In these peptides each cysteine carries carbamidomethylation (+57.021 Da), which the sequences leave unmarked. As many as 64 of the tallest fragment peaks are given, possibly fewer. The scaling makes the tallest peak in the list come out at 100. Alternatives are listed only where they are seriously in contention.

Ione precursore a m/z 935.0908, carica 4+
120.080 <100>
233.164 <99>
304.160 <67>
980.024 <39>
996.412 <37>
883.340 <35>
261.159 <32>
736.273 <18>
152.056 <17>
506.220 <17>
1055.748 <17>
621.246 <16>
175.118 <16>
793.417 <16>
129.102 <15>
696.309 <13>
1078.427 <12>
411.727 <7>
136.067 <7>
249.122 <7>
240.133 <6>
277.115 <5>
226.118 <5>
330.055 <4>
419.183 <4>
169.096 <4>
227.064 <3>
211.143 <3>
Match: LFEDDDS(+79.97)NEKLFDEEEDS(+79.97)S(+79.97)EKLFDDSDER
Confidence: moderate, 70%
Could also be: n/a
Precursor neutral mass: 3736.334 Da
Interpreted peaks:
120.080 <100> Imm-F
233.164 <99> a2
304.160 <67> y2
980.024 <39> ?
996.412 <37> ?
883.340 <35> y7
261.159 <32> b2
736.273 <18> y6
152.056 <17> ?
506.220 <17> y4
1055.748 <17> ?
621.246 <16> y5
175.118 <16> y1
793.417 <16> ?
129.102 <15> ?
696.309 <13> ?
1078.427 <12> ?
411.727 <7> ?
136.067 <7> ?
249.122 <7> internal FE-28
240.133 <6> ?
277.115 <5> internal FE
226.118 <5> ?
330.055 <4> ?
419.183 <4> y3
169.096 <4> ?
227.064 <3> ?
211.143 <3> ?

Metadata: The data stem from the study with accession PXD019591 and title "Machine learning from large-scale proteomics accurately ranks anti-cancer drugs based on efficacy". The sample is from Homo sapiens. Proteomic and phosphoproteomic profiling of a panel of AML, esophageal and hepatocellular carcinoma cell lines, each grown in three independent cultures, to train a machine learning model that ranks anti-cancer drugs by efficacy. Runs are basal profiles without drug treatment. Recorded for this sample: material: cancer cell line. The protease used was trypsin. Tandem mass spectra were obtained on Q Exactive Plus.